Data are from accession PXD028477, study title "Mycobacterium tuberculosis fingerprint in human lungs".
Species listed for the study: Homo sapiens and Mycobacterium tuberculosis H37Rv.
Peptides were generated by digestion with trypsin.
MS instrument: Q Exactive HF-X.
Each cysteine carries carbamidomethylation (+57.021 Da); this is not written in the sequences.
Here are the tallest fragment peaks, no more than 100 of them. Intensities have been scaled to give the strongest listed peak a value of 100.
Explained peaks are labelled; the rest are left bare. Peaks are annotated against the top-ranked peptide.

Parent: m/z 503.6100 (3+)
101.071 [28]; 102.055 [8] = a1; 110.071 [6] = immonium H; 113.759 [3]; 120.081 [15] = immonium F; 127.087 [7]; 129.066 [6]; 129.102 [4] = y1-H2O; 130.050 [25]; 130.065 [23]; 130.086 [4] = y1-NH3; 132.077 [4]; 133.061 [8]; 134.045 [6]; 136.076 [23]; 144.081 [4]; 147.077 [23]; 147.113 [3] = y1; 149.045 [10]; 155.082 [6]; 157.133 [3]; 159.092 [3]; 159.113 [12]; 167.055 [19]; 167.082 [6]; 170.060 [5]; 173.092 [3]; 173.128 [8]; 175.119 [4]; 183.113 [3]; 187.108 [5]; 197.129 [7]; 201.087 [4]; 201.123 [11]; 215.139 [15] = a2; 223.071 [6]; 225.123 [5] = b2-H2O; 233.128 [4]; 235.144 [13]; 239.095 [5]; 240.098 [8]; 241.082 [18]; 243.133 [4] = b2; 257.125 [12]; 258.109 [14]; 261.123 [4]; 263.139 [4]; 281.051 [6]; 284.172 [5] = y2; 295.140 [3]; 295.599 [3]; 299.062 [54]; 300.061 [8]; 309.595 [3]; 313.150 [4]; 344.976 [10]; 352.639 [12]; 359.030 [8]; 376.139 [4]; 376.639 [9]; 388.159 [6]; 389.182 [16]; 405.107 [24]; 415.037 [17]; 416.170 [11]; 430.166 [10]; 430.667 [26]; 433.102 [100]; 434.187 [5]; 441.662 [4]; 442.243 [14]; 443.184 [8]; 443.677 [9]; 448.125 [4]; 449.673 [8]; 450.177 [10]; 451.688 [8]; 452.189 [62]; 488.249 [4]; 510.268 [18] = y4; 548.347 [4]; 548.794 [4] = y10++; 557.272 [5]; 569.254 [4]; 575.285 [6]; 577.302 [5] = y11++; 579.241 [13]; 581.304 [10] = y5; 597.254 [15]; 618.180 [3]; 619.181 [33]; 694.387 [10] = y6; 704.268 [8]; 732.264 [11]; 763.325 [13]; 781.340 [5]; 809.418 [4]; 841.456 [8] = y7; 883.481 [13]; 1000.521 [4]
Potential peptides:
  ELIGPSAFLAPEHK: 0.90
Elemental formula: C70H109N17O20
Mass error: +3.1 ppm
Intensity explained: 11%
Protein match: Conserved protein (Rv3463, I6X7D4)
Location: 170-183